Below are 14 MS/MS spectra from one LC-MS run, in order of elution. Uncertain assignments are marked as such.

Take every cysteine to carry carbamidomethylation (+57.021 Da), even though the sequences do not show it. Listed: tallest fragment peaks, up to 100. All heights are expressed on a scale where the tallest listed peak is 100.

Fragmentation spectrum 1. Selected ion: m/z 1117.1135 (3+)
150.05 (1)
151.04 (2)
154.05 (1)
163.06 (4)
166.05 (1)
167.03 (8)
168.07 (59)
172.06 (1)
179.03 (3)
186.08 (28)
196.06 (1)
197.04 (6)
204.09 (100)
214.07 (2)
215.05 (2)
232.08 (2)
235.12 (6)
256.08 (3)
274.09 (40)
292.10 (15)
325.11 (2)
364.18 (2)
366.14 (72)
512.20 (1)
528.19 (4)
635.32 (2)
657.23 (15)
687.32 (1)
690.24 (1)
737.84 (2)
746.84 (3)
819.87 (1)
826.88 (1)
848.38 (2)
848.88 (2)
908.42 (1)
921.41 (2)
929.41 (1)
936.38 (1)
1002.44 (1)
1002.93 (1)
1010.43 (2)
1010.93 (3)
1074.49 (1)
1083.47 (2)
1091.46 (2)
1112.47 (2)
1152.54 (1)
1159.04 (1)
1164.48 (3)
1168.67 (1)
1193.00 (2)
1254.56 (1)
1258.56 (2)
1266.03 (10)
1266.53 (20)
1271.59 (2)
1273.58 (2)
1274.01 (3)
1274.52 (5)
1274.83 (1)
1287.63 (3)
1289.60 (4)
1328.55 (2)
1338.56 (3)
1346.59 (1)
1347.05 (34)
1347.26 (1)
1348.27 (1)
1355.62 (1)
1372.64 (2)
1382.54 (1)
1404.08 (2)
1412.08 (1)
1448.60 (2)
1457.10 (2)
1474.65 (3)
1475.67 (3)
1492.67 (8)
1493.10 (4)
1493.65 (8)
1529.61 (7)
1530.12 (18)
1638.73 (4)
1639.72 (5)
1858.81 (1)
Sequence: HPFTGDN(+2059.73)CTIK
How sure: high, 90%
Competing matches: none in contention
PTMs: an N-glycan of composition HexNAc4Hex5Fuc1NeuAc1 on N7; Theoretical neutral mass: 3348.3220 Da; Explained intensity: 65%
Marked peaks: [(635.32, "y5"), (908.42, "y8"), (1152.54, "y10"), (235.12, "b2"), (364.18, "b3-18"), (168.07, "HexNAc-2H2O oxonium"), (186.08, "HexNAc-H2O oxonium"), (204.09, "HexNAc oxonium"), (274.09, "NeuAc-H2O oxonium"), (292.10, "NeuAc oxonium"), (366.14, "HexHexNAc oxonium"), (512.20, "HexHexNAcFuc oxonium"), (528.19, "Hex2HexNAc oxonium"), (657.23, "HexHexNAcNeuAc oxonium"), (746.84, "Y1^2+"), (819.87, "Y1+Fuc^2+"), (848.38, "Y2^2+"), (921.41, "Y2+Fuc^2+"), (929.41, "Y3^2+"), (1010.43, "Y4^2+"), (1091.46, "Y5^2+"), (1289.60, "Y0"), (1492.67, "Y1"), (1638.73, "Y1+Fuc"), (848.88, "Y2^2+ iso1"), (1010.93, "Y4^2+ iso1"), (1639.72, "Y1+Fuc iso1")]

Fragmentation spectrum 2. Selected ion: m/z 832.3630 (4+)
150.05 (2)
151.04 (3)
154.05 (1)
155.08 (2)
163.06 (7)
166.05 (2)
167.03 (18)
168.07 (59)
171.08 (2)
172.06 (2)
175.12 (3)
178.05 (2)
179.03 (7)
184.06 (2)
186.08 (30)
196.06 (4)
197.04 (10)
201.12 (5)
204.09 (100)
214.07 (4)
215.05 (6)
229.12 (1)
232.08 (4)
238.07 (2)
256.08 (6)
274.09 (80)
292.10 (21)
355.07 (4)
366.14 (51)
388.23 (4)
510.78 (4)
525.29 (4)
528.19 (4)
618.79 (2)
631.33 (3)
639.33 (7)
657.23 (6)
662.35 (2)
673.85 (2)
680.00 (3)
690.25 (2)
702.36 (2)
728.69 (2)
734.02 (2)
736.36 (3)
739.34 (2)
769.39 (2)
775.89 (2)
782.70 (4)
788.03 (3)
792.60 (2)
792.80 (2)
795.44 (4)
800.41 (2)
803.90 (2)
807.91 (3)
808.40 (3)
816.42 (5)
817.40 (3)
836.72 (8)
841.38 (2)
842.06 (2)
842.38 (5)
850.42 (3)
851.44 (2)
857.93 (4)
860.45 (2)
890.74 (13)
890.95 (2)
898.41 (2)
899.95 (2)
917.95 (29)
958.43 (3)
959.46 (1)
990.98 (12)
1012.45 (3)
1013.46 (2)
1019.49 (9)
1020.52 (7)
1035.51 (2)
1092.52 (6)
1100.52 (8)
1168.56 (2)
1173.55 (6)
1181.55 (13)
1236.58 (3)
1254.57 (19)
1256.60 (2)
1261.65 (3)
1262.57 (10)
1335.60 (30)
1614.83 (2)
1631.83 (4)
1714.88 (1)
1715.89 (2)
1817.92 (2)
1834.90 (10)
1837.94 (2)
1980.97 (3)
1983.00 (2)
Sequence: DLGPTLAN(+1694.60)STHHNVR
How sure: high, 90%
Competing matches: none in contention
PTMs: an N-glycan of composition HexNAc3Hex4Fuc1NeuAc1 on N8; Theoretical neutral mass: 3325.4203 Da; Explained intensity: 65%
Marked peaks: [(175.12, "y1"), (388.23, "y3"), (525.29, "y4"), (662.35, "y5"), (850.42, "y7"), (1035.51, "y9"), (673.85, "y12^2+"), (702.36, "y13^2+"), (229.12, "b2"), (851.44, "b9-18"), (201.12, "a2"), (168.07, "HexNAc-2H2O oxonium"), (186.08, "HexNAc-H2O oxonium"), (204.09, "HexNAc oxonium"), (274.09, "NeuAc-H2O oxonium"), (292.10, "NeuAc oxonium"), (366.14, "HexHexNAc oxonium"), (528.19, "Hex2HexNAc oxonium"), (657.23, "HexHexNAcNeuAc oxonium"), (680.00, "Y2^3+"), (728.69, "Y2+Fuc^3+"), (734.02, "Y3^3+"), (788.03, "Y4^3+"), (816.42, "Y0^2+"), (842.06, "Y5^3+"), (917.95, "Y1^2+"), (990.98, "Y1+Fuc^2+"), (1019.49, "Y2^2+"), (1092.52, "Y2+Fuc^2+"), (1100.52, "Y3^2+"), (1181.55, "Y4^2+"), (1262.57, "Y5^2+"), (1631.83, "Y0"), (1834.90, "Y1"), (1980.97, "Y1+Fuc"), (155.08, "internal GP")]

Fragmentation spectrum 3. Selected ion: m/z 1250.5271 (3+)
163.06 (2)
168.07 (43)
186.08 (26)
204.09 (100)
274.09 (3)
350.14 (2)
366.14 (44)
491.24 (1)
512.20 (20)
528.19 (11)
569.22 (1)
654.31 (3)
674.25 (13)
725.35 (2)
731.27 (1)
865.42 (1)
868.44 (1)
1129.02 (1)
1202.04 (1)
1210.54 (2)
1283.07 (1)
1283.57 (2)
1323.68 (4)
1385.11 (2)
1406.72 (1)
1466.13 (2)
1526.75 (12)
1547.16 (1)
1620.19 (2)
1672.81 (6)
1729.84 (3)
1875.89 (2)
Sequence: IVNETLYENTK plus an N-glycan near 2426 Da; its composition is open
How sure: high, 90%
Competing matches: none in contention
Marked peaks: [(491.24, "y4"), (654.31, "y5"), (868.44, "y7"), (168.07, "HexNAc-2H2O oxonium"), (186.08, "HexNAc-H2O oxonium"), (204.09, "HexNAc oxonium"), (366.14, "HexHexNAc oxonium"), (512.20, "HexHexNAcFuc oxonium"), (528.19, "Hex2HexNAc oxonium"), (865.42, "Y2^2+"), (1323.68, "Y0"), (1526.75, "Y1"), (1672.81, "Y1+Fuc"), (1729.84, "Y2"), (1875.89, "Y2+Fuc")]

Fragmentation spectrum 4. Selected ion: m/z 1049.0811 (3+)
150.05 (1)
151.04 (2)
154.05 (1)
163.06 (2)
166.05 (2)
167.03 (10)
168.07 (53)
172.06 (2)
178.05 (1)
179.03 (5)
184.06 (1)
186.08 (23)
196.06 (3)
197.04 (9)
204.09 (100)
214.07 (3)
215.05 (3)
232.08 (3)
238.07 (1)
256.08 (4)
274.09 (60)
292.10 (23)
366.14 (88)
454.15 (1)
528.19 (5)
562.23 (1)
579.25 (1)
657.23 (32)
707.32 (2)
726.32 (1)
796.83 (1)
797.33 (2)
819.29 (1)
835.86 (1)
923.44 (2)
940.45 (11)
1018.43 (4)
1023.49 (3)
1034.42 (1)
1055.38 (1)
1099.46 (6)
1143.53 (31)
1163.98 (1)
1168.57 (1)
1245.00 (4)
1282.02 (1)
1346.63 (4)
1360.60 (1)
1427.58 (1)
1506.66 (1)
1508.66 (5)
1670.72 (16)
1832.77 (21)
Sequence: TLFCN(+2204.77)ASK
How sure: high, 90%
Competing matches: none in contention
PTMs: an N-glycan of composition HexNAc4Hex5NeuAc2 on N5; Theoretical neutral mass: 3144.2208 Da; Explained intensity: 85%
Marked peaks: [(579.25, "y5"), (726.32, "y6"), (707.32, "b6"), (562.23, "y5-17"), (168.07, "HexNAc-2H2O oxonium"), (186.08, "HexNAc-H2O oxonium"), (204.09, "HexNAc oxonium"), (274.09, "NeuAc-H2O oxonium"), (292.10, "NeuAc oxonium"), (366.14, "HexHexNAc oxonium"), (528.19, "Hex2HexNAc oxonium"), (657.23, "HexHexNAcNeuAc oxonium"), (835.86, "Y4^2+"), (940.45, "Y0"), (1143.53, "Y1"), (1346.63, "Y2"), (1508.66, "Y3"), (1670.72, "Y4"), (1832.77, "Y5")]

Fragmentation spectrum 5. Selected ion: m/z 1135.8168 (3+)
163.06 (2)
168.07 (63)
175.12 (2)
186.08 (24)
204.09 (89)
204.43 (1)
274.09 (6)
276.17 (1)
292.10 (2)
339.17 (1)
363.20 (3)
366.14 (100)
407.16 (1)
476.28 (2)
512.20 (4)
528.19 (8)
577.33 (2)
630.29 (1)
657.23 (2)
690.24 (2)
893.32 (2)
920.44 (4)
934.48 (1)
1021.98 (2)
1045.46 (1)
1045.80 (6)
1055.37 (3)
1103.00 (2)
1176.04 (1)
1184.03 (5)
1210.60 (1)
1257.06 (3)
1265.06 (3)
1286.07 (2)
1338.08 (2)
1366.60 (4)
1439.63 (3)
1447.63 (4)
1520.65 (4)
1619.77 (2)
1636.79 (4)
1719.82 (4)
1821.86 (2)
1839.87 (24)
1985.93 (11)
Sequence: EVQCLSTNQTLSTR with an N-glycan of about 1769 Da, composition not settled
How sure: high, 90%
Competing matches: none in contention
Marked peaks: [(175.12, "y1"), (276.17, "y2"), (363.20, "y3"), (476.28, "y4"), (577.33, "y5"), (630.29, "b5"), (339.17, "b3-18"), (168.07, "HexNAc-2H2O oxonium"), (186.08, "HexNAc-H2O oxonium"), (204.09, "HexNAc oxonium"), (366.14, "HexHexNAc oxonium"), (512.20, "HexHexNAcFuc oxonium"), (528.19, "Hex2HexNAc oxonium"), (920.44, "Y1^2+"), (1021.98, "Y2^2+"), (1103.00, "Y3^2+"), (1184.03, "Y4^2+"), (1265.06, "Y5^2+"), (1636.79, "Y0"), (1839.87, "Y1"), (1985.93, "Y1+Fuc")]

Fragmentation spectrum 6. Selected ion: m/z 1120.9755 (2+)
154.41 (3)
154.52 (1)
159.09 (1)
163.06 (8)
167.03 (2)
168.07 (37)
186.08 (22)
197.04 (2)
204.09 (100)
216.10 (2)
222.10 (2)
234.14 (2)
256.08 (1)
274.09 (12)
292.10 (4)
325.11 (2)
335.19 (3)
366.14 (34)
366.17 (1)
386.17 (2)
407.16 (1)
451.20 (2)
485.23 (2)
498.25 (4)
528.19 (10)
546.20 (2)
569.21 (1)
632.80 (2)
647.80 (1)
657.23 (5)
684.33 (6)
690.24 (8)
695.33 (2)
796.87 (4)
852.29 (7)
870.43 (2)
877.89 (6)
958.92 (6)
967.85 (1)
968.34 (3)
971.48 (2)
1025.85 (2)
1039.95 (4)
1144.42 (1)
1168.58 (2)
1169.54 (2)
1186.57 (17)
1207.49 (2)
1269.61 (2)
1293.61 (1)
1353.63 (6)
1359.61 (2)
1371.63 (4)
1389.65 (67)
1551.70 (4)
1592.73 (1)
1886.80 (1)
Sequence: NTTSVWYTSK plus an N-glycan near 1054 Da; its composition is open
How sure: high, 90%
Competing matches: none in contention
Marked peaks: [(234.14, "y2"), (335.19, "y3"), (498.25, "y4"), (684.33, "y5"), (870.43, "y7"), (971.48, "y8"), (216.10, "b2"), (386.17, "b4-18"), (485.23, "b5-18"), (168.07, "HexNAc-2H2O oxonium"), (186.08, "HexNAc-H2O oxonium"), (204.09, "HexNAc oxonium"), (366.14, "HexHexNAc oxonium"), (528.19, "Hex2HexNAc oxonium"), (695.33, "Y1^2+"), (796.87, "Y2^2+"), (877.89, "Y3^2+"), (958.92, "Y4^2+"), (1039.95, "Y5^2+"), (1186.57, "Y0"), (1389.65, "Y1"), (1592.73, "Y2"), (451.20, "internal WYT"), (159.09, "Imm-W")]

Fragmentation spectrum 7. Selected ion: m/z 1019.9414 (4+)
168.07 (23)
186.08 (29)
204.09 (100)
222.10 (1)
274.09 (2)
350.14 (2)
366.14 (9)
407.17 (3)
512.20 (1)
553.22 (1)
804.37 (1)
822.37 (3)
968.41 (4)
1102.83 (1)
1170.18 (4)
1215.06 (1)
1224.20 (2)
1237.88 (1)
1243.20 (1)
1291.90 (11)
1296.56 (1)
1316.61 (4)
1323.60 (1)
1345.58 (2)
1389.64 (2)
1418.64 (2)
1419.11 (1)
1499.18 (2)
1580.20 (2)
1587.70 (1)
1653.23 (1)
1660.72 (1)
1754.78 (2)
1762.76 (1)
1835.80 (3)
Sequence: no reliable match

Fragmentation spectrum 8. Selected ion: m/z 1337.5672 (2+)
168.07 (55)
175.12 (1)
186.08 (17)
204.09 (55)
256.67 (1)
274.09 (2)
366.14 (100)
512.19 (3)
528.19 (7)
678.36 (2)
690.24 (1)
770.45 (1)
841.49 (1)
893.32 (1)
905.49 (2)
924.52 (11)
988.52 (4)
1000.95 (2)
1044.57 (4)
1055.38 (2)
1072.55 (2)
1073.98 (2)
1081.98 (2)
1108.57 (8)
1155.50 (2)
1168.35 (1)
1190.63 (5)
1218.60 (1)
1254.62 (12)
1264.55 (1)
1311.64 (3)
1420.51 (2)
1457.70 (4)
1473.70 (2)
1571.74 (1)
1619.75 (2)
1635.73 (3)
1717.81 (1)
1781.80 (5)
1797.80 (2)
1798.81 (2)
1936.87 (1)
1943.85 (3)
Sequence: N(+1768.64)ISVM(+15.99)LGR
How sure: high, 90%
Competing matches: none in contention
PTMs: an N-glycan of composition HexNAc4Hex5Fuc1 on N1 and oxidation on M5; Theoretical neutral mass: 2673.1196 Da; Explained intensity: 81%
Marked peaks: [(175.12, "y1"), (678.36, "y6"), (168.07, "HexNAc-2H2O oxonium"), (186.08, "HexNAc-H2O oxonium"), (204.09, "HexNAc oxonium"), (366.14, "HexHexNAc oxonium"), (512.19, "HexHexNAcFuc oxonium"), (528.19, "Hex2HexNAc oxonium"), (905.49, "Y0"), (1108.57, "Y1"), (1254.62, "Y1+Fuc"), (1311.64, "Y2"), (1457.70, "Y2+Fuc"), (1473.70, "Y3"), (1635.73, "Y4"), (1797.80, "Y5"), (1798.81, "Y5 iso1")]

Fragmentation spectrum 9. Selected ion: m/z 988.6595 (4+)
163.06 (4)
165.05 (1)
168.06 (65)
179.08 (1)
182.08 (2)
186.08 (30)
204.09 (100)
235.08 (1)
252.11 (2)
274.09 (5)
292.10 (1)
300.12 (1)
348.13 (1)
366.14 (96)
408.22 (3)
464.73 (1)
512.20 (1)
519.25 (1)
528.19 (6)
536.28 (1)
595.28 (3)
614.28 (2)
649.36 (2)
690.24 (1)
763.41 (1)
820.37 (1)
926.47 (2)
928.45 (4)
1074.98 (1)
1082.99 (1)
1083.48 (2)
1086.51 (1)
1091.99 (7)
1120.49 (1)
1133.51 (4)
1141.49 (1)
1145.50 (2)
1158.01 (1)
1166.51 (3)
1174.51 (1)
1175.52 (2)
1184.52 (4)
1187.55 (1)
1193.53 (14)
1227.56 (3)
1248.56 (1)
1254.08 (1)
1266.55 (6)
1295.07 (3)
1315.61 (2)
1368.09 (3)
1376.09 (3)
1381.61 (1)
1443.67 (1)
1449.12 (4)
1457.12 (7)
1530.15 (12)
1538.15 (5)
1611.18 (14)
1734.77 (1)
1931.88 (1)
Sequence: NHTCNLQQTCYNLQGGFK with an N-glycan of about 1769 Da, composition not settled
How sure: high, 90%
Competing matches: none in contention
Marked peaks: [(408.22, "y4"), (536.28, "y5"), (649.36, "y6"), (763.41, "y7"), (926.47, "y8"), (1086.51, "y9"), (1187.55, "y10"), (1315.61, "y11"), (1443.67, "y12"), (1931.88, "y16"), (252.11, "b2"), (519.25, "y5-17"), (235.08, "b2-17"), (168.06, "HexNAc-2H2O oxonium"), (186.08, "HexNAc-H2O oxonium"), (204.09, "HexNAc oxonium"), (366.14, "HexHexNAc oxonium"), (512.20, "HexHexNAcFuc oxonium"), (528.19, "Hex2HexNAc oxonium"), (1091.99, "Y0^2+"), (1193.53, "Y1^2+"), (1266.55, "Y1+Fuc^2+"), (1295.07, "Y2^2+"), (1368.09, "Y2+Fuc^2+"), (1376.09, "Y3^2+"), (1457.12, "Y4^2+"), (1538.15, "Y5^2+")]

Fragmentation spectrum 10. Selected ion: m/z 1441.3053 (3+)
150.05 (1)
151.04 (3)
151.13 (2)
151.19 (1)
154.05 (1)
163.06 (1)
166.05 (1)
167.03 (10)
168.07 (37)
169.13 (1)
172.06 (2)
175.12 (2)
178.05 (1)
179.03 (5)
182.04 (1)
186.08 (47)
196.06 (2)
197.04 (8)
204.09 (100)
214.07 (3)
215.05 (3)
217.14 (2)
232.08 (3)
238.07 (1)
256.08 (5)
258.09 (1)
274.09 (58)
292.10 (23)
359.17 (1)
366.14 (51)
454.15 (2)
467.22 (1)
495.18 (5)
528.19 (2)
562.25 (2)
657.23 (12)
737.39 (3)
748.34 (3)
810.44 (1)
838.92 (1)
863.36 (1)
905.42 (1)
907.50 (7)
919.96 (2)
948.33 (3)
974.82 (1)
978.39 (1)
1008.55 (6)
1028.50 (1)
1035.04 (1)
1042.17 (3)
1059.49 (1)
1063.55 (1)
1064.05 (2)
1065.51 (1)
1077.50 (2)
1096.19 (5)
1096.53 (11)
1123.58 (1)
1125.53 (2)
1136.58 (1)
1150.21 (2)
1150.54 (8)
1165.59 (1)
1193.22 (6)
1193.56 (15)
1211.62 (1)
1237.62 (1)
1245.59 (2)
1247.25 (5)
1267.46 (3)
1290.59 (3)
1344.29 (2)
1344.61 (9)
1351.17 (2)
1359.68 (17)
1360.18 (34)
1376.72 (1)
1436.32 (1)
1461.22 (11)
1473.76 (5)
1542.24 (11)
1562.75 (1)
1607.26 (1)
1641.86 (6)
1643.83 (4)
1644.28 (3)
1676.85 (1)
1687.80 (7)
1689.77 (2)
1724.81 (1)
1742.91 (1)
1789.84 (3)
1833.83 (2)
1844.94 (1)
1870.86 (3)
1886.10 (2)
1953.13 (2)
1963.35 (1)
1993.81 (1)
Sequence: IMNSFGPSAATPAPPGVDTPPPSRPEK + O-linked sugar of composition HexNAc2Hex2NeuAc3 (+1603.551 Da) (site open)
How sure: high, 90%
Competing matches: none in contention
Marked peaks: [(810.44, "y7"), (907.50, "y8"), (1008.55, "y9"), (1123.58, "y10"), (1376.72, "y13"), (1473.76, "y14"), (737.39, "y14^2+"), (1641.86, "y16"), (1742.91, "y17"), (1035.04, "y21^2+"), (1063.55, "y22^2+"), (1237.62, "y25^2+"), (359.17, "b3"), (905.42, "b9"), (1077.50, "b11"), (1245.59, "b13"), (1359.68, "y13-17"), (1059.49, "b11-18"), (217.14, "a2"), (168.07, "HexNAc-2H2O oxonium"), (186.08, "HexNAc-H2O oxonium"), (204.09, "HexNAc oxonium"), (274.09, "NeuAc-H2O oxonium"), (292.10, "NeuAc oxonium"), (366.14, "HexHexNAc oxonium"), (528.19, "Hex2HexNAc oxonium"), (657.23, "HexHexNAcNeuAc oxonium"), (1461.22, "Y1^2+"), (1064.05, "y22^2+ iso1")]

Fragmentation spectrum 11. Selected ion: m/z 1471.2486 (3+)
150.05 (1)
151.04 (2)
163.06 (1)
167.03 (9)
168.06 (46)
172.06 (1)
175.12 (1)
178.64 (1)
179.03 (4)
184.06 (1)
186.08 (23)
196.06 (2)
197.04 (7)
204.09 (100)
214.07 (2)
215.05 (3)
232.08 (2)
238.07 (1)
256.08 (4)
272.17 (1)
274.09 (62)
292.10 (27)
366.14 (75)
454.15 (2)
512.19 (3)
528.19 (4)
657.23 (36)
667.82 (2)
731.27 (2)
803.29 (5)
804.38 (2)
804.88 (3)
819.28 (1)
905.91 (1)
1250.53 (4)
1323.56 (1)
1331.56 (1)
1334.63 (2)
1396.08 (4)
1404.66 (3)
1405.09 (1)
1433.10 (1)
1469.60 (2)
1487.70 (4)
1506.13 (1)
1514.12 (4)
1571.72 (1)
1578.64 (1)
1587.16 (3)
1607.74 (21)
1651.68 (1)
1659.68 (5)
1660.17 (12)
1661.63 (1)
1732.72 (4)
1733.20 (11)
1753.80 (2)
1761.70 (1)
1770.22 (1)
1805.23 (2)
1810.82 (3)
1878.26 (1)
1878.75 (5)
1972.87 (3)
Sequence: none found

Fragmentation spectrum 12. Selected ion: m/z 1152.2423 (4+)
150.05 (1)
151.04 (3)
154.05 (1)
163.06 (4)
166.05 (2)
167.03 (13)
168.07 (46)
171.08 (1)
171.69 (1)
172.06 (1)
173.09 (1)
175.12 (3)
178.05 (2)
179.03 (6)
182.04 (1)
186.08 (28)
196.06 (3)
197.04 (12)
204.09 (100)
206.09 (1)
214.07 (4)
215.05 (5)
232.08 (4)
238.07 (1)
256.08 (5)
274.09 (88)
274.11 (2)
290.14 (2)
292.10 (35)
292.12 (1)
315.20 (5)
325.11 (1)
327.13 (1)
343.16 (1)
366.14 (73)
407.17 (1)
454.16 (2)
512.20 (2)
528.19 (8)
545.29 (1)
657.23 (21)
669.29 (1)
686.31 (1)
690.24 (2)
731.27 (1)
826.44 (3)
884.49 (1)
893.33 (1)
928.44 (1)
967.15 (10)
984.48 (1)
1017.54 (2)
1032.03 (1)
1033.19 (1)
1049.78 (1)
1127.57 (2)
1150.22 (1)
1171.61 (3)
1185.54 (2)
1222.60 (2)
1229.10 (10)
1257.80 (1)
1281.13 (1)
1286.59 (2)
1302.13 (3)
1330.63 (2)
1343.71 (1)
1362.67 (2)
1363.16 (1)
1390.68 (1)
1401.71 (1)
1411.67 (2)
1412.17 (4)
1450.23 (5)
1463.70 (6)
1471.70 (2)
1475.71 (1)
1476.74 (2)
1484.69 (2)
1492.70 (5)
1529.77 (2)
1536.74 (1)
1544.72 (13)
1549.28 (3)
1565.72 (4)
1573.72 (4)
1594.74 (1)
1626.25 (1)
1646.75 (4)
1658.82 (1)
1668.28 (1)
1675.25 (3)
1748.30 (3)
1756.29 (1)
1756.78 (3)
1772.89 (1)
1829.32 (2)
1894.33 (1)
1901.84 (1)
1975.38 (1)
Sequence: ADGTVNQIEGEATPVN(+2350.83)LTEPAK via the M+1 peak
How sure: high, 90%
Competing matches: none in contention
PTMs: an N-glycan of composition HexNAc4Hex5Fuc1NeuAc2 on N16; Theoretical neutral mass: 4603.9428 Da; Explained intensity: 70%
Marked peaks: [(315.20, "y3"), (545.29, "y5"), (686.31, "b7"), (928.44, "b9"), (1185.54, "b12"), (1286.59, "b13"), (327.13, "b4-18"), (669.29, "b7-17"), (168.07, "HexNAc-2H2O oxonium"), (186.08, "HexNAc-H2O oxonium"), (204.09, "HexNAc oxonium"), (274.09, "NeuAc-H2O oxonium"), (292.10, "NeuAc oxonium"), (366.14, "HexHexNAc oxonium"), (512.20, "HexHexNAcFuc oxonium"), (528.19, "Hex2HexNAc oxonium"), (657.23, "HexHexNAcNeuAc oxonium"), (1127.57, "Y0^2+"), (1229.10, "Y1^2+"), (1302.13, "Y1+Fuc^2+"), (1330.63, "Y2^2+"), (1411.67, "Y3^2+"), (1492.70, "Y4^2+"), (1573.72, "Y5^2+"), (173.09, "internal AT"), (1412.17, "Y3^2+ iso1")]

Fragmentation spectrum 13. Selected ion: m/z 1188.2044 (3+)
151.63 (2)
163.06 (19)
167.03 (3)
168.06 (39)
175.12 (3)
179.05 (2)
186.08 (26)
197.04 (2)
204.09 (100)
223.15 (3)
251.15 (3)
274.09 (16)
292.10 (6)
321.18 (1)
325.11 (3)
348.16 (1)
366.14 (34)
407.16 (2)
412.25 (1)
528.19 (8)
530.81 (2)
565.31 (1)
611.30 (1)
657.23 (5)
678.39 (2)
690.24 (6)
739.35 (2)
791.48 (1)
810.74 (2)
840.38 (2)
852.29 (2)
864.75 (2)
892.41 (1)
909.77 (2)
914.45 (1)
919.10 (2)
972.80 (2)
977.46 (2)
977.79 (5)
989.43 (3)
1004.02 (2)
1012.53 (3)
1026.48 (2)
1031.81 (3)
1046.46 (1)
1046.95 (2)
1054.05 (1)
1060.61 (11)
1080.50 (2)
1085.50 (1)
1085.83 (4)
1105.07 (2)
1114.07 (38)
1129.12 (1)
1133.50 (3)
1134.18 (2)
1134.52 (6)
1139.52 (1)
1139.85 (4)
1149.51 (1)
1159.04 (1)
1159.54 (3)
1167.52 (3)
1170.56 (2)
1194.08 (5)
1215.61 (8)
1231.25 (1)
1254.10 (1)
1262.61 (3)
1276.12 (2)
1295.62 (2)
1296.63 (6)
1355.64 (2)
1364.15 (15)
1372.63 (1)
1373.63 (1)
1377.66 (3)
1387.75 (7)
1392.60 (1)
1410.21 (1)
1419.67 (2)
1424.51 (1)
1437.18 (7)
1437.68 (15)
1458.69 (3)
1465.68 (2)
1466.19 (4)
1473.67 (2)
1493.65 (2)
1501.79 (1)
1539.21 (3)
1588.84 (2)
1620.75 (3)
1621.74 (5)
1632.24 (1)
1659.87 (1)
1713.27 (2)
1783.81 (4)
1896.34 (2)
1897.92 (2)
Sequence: LANDTLIYFTSDQGAHVEEVSSK, glycosylated (about 1038 Da of glycan, composition uncertain)
How sure: high, 90%
Competing matches: none in contention
Marked peaks: [(321.18, "y3"), (914.45, "y8"), (1170.56, "y11"), (1372.63, "y13"), (1473.67, "y14"), (1620.75, "y15"), (1783.81, "y16"), (892.41, "y16^2+"), (611.30, "b6-17"), (1465.68, "b13-17"), (168.06, "HexNAc-2H2O oxonium"), (186.08, "HexNAc-H2O oxonium"), (204.09, "HexNAc oxonium"), (366.14, "HexHexNAc oxonium"), (528.19, "Hex2HexNAc oxonium"), (909.77, "Y1^3+"), (977.46, "Y2^3+"), (1085.50, "Y4^3+"), (1139.52, "Y5^3+"), (1262.61, "Y0^2+"), (1364.15, "Y1^2+"), (1437.18, "Y1+Fuc^2+"), (977.79, "Y2^3+ iso1"), (1085.83, "Y4^3+ iso1"), (1139.85, "Y5^3+ iso1"), (1373.63, "y13 iso1"), (1437.68, "Y1+Fuc^2+ iso1"), (1621.74, "y15 iso1")]

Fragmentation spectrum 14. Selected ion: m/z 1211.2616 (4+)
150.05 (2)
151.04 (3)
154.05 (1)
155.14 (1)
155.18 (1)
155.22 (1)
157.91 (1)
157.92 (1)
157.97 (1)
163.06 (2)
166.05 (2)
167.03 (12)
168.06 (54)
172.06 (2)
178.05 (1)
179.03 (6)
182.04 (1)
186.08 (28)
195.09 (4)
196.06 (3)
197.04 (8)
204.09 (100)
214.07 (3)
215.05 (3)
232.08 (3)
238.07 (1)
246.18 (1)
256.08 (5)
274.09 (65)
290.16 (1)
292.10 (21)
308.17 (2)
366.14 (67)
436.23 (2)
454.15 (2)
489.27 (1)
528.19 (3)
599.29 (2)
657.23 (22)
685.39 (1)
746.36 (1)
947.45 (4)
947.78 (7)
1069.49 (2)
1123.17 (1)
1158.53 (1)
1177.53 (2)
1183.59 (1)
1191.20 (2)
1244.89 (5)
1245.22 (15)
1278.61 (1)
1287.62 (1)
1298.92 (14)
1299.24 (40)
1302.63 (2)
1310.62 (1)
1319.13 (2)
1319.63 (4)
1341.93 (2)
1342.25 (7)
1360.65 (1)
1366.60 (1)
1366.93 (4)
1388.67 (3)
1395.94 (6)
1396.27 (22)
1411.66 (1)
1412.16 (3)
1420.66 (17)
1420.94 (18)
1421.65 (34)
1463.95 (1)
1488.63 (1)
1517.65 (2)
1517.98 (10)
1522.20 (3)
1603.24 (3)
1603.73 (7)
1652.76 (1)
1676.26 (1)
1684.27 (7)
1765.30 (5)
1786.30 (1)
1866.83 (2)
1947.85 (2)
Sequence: HGIQYFNN(+2204.77)NTQHSSLFM(+15.99)LNEVK
How sure: high, 90%
Competing matches: none in contention
PTMs: an N-glycan of composition HexNAc4Hex5NeuAc2 on N8 and oxidation on M17; Theoretical neutral mass: 4841.0166 Da; Explained intensity: 60%
Marked peaks: [(246.18, "y2"), (489.27, "y4"), (1183.59, "y10"), (195.09, "b2"), (308.17, "b3"), (436.23, "b4"), (599.29, "b5"), (746.36, "b6"), (685.39, "y6-64"), (290.16, "b3-18"), (168.06, "HexNAc-2H2O oxonium"), (186.08, "HexNAc-H2O oxonium"), (204.09, "HexNAc oxonium"), (274.09, "NeuAc-H2O oxonium"), (292.10, "NeuAc oxonium"), (366.14, "HexHexNAc oxonium"), (528.19, "Hex2HexNAc oxonium"), (657.23, "HexHexNAcNeuAc oxonium"), (947.45, "Y1^3+"), (1123.17, "Y4^3+"), (1319.13, "Y0^2+"), (1420.66, "Y1^2+"), (1522.20, "Y2^2+"), (1603.24, "Y3^2+"), (1765.30, "Y5^2+"), (947.78, "Y1^3+ iso1"), (1319.63, "Y0^2+ iso1"), (1603.73, "Y3^2+ iso1")]

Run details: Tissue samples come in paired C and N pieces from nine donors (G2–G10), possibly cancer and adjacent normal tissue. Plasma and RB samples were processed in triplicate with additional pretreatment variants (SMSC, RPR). Proteins were digested with trypsin. Fragmented by HCD.